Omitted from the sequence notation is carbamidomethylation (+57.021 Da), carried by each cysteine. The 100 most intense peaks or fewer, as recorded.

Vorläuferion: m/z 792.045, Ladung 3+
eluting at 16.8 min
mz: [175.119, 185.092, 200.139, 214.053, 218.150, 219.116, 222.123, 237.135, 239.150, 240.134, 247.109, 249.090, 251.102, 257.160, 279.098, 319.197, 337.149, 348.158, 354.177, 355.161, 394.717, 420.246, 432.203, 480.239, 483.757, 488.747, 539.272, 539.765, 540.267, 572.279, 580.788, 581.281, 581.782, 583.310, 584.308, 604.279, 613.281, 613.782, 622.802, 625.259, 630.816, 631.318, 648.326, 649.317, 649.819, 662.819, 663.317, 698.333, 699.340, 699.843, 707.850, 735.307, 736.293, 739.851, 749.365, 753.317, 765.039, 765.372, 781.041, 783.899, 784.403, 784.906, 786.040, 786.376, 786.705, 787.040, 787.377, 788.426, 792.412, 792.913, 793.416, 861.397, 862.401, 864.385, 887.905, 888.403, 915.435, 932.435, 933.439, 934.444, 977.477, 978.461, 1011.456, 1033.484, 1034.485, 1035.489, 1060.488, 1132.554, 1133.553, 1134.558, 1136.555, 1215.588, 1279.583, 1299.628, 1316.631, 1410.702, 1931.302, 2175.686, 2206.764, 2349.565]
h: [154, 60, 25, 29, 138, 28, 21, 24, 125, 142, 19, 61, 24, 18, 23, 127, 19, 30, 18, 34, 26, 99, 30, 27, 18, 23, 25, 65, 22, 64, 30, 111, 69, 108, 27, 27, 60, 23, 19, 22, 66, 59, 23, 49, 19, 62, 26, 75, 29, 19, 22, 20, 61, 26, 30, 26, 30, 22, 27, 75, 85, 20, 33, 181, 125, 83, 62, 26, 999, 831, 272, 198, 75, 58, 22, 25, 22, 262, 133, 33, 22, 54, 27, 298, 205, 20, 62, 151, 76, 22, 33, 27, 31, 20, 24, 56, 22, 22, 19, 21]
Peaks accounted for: y2 at 218.15, y3 at 319.20, y4 at 420.25, y5 at 583.31, y6 at 698.33, y7 at 861.40, y8 at 932.44, y9 at 1033.48, y10 at 1132.55, y11 at 1279.58, b2 at 257.16, b6 at 753.32, y2-H2O at 200.14, y11-CH4SO at 1215.59, y12-CH4SO at 1316.63, b2-H2O at 239.15, b2-NH3 at 240.13, b3-H2O at 354.18, b3-NH3 at 355.16, b6-H2O at 735.31, b6-NH3 at 736.29, b7-NH3 at 864.39, b7-H2O++ at 432.20, b8-NH3 at 977.48, b8-H2O++ at 488.75, b9-H2O++ at 539.27, b9-NH3++ at 539.77, b10-NH3++ at 613.28, b11-NH3++ at 662.82, b15-NH3++ at 887.91, precursor-H2O+++ at 786.04, precursor-NH3+++ at 786.38, int M(ox)V-CO at 219.12, int M(ox)V at 247.11, int TM(ox) at 249.09, int YD-CO at 251.10, int YD at 279.10, int TM(ox)V at 348.16, b9-NH3++ isotope at 540.27, y5 isotope at 584.31, b10-NH3++ isotope at 613.78, b11-NH3++ isotope at 663.32, y6 isotope at 699.34, precursor-NH3+++ isotope at 786.71, precursor-NH3+++ 2nd isotope at 787.04, precursor-NH3+++ 3rd isotope at 787.38, y7 isotope at 862.40, b15-NH3++ isotope at 888.40, y8 isotope at 933.44, y8 2nd isotope at 934.44, y9 isotope at 1034.49, y9 2nd isotope at 1035.49, y10 isotope at 1133.55, y10 2nd isotope at 1134.56
Top candidate: QKDEHDKITM(ox)VTAYDYTTAK
ID confidence: very high, 99%
Elemental formula: C102H160N26O37S
Calculated monoisotopic mass: 2373.1158 Da
Intensity explained: 50%
Bond coverage: 12 of 19
Protein: 3-methyl-2-oxobutanoate hydroxymethyltransferase (panB, C7GCJ1)
Position in protein: 13-32
Stretches of unproven order: Q1-K2, D3-D6, K7-T9, A19-K20

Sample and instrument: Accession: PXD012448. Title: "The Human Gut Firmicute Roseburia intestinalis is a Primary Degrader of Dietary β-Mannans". Taxonomy: Roseburia intestinalis L1-82. The proteins underwent trypsin digestion. Fragmentation was carried out by HCD, with Q Exactive as the instrument.